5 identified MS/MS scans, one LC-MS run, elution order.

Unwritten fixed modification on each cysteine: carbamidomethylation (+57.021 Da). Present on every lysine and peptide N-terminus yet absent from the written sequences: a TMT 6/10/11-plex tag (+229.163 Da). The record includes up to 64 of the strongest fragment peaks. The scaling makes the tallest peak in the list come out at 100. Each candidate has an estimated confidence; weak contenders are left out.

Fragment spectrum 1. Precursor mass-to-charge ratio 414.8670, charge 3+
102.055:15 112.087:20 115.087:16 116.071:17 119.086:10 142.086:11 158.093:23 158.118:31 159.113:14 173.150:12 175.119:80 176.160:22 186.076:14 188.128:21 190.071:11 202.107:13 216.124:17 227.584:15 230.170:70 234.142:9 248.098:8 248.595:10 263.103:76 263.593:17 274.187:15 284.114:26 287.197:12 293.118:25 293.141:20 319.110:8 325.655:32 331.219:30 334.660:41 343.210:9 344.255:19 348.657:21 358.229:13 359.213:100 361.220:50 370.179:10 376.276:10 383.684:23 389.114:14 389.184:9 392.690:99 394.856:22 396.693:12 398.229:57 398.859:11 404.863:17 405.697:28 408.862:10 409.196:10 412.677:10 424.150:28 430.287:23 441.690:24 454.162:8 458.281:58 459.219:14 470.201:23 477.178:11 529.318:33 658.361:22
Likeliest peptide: EVAEADSVR with a calcium ion in place of two protons (+37.947 Da) (unlocalised) 0.90
Ion assignments:
ion	m/z
immonium E	102.055
immonium R-NH3	112.087
y1-NH3	158.093
y1	175.119
cleaved tag	230.170
y4-H2O++	248.595
y2	274.187
y5-H2O++	284.114
y5++	293.118
a1	331.219
y3-H2O	343.210
b1	359.213
y3	361.220
precursor-H2O+++	408.862
precursor-H2O+++ isotope	409.196
a2	430.287
b2	458.281
b3	529.318
b4	658.361

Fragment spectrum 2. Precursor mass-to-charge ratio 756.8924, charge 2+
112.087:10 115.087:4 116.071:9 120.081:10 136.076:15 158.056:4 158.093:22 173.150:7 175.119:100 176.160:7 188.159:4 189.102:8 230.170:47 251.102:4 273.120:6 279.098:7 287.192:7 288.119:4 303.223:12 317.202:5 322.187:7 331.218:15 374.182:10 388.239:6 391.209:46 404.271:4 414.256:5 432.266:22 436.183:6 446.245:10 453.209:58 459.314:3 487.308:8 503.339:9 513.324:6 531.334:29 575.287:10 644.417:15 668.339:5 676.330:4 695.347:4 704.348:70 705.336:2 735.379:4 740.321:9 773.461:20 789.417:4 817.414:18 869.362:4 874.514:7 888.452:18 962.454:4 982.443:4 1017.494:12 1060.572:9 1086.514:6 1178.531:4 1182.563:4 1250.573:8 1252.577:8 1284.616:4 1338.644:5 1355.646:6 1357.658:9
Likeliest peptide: TTVLETADYDR 0.99
Ion assignments:
ion	m/z
immonium R-NH3	112.087
immonium Y	136.076
y1-NH3	158.093
y1	175.119
cleaved tag	230.170
int DY-CO	251.102
y2-NH3	273.120
int DY	279.098
int TAD	288.119
a1	303.223
b1	331.218
a2	404.271
b2-H2O	414.256
b2	432.266
y3-NH3	436.183
y3	453.209
a3	503.339
b3-H2O	513.324
b3	531.334
b4	644.417
y6	740.321
b5	773.461
y7	869.362
b6	874.514
y8	982.443
b8	1060.572
y10	1182.563

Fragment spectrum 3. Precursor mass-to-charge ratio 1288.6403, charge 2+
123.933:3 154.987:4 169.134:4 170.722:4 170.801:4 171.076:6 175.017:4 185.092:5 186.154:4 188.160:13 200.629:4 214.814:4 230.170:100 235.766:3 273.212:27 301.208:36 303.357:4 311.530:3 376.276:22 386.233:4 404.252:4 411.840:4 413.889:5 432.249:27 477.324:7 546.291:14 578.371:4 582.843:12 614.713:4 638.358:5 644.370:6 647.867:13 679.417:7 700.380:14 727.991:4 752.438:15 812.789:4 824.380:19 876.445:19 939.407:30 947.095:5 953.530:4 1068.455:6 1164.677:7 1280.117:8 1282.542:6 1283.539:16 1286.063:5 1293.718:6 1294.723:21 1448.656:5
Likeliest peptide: AMNYDDEVDETREVTTTK selected as M+1 0.99
Ion assignments:
ion	m/z
cleaved tag	230.170
a1	273.212
b1	301.208
y1	376.276
a2	404.252
b2	432.249
y2	477.324
b3	546.291
y3	578.371
y9-H2O++	638.358
y4	679.417
b5	824.380
y13++	876.445
b6	939.407
b7	1068.455
y8	1164.677
b9	1282.542
b9 isotope	1283.539
y9	1293.718
y9 isotope	1294.723

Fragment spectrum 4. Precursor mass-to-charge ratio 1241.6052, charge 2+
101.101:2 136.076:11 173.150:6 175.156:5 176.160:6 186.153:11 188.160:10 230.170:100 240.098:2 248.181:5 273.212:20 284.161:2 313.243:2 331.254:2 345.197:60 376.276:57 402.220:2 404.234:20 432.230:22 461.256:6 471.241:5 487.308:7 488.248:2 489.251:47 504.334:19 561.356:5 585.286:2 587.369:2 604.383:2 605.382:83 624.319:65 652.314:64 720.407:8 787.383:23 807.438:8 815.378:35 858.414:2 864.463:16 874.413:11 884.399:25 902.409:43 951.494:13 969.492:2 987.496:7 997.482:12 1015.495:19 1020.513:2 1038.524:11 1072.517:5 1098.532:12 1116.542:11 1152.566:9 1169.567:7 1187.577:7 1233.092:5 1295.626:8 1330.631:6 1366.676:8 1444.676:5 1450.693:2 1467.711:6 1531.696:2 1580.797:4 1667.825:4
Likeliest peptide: DSGYYSLTAE(+14.02)NSSGSDTQK 0.90
Ion assignments:
ion	m/z
immonium Y	136.076
cleaved tag	230.170
b1	345.197
y1	376.276
a2	404.234
b2	432.230
a3	461.256
b3-H2O	471.241
y2-NH3	487.308
b3	489.251
y2	504.334
y3-H2O	587.369
y3	605.382
a4	624.319
b4	652.314
y4	720.407
a5	787.383
y5	807.438
b5	815.378
y6	864.463
a6	874.413
b6-H2O	884.399
b6	902.409
y7	951.494
a7	987.496
y16++	997.482
b7	1015.495
y8-H2O	1020.513
y8	1038.524
b8-H2O	1098.532
b8	1116.542
y9	1152.566
b9-H2O	1169.567
b9	1187.577
precursor-NH3++	1233.092
y10	1295.626
b10	1330.631
y11	1366.676
b11	1444.676
y12-NH3	1450.693
y12	1467.711
y13	1580.797
y14	1667.825

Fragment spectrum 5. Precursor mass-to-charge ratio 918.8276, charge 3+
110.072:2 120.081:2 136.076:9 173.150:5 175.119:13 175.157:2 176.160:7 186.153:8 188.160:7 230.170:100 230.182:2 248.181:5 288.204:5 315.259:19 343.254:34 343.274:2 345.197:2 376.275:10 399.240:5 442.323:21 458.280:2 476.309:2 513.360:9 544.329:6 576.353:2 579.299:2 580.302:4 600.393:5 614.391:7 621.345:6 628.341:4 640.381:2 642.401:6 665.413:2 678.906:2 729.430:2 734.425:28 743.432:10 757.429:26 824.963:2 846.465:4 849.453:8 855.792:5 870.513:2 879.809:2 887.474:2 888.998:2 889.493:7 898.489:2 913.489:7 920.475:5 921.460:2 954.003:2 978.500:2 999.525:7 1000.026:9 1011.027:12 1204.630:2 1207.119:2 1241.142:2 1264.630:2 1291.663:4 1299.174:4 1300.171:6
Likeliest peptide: LVAEN(+0.98)LKEEYQEDGKEAT 0.99
Ion assignments:
ion	m/z
immonium Y	136.076
cleaved tag	230.170
a1	315.259
b1	343.254
b2	442.323
b3	513.360
int GKE	544.329
int LKE	600.393
b7++	614.391
b4	642.401
b8++	678.906
a5	729.430
y5	734.425
b9++	743.432
b5	757.429
b10++	824.963
y6	849.453
b6	870.513
b11++	888.998
y7	978.500
y13++	999.525
y13++ isotope	1000.026
b13++	1011.027

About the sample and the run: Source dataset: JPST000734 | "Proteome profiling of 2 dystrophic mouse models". Source organism: Mus musculus. The sample: strain: C57BL/6 background; material: tibialis anterior muscle; health: mixed: healthy and Duchenne muscular dystrophy models; time: 80 weeks of age; multiplexed genotypes: wild type, mdx, mdx52 (3 mice each); fraction: IEF fraction 21. enzyme=trypsin. Data were collected with HCD fragmentation on Q Exactive.